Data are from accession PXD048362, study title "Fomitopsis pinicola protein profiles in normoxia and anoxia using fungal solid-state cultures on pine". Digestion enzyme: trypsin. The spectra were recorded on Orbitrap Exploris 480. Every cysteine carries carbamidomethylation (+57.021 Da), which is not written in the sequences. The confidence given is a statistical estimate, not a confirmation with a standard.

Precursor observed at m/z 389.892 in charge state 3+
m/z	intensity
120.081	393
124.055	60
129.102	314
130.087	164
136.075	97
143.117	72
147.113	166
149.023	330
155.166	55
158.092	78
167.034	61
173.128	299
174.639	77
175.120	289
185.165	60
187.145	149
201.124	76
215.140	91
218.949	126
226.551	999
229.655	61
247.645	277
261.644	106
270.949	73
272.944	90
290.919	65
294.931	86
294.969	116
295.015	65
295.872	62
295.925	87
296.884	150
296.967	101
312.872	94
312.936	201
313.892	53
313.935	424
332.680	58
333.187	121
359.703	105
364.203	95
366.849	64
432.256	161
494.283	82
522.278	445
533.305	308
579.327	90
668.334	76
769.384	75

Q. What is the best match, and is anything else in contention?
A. DRLHITVGTR - 99%

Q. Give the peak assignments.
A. b4 522.278, y5 533.305, y1 175.120, y4 432.256, y3 333.187, b4^2 261.644, b6-H2O^2 359.703, a4 494.283, y1-NH3 158.092

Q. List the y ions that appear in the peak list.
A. y1, y3, y4 and y5.

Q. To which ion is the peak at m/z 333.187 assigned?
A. m/z 333.187, ion y3, the last 3 residues (GTR), charge 1+.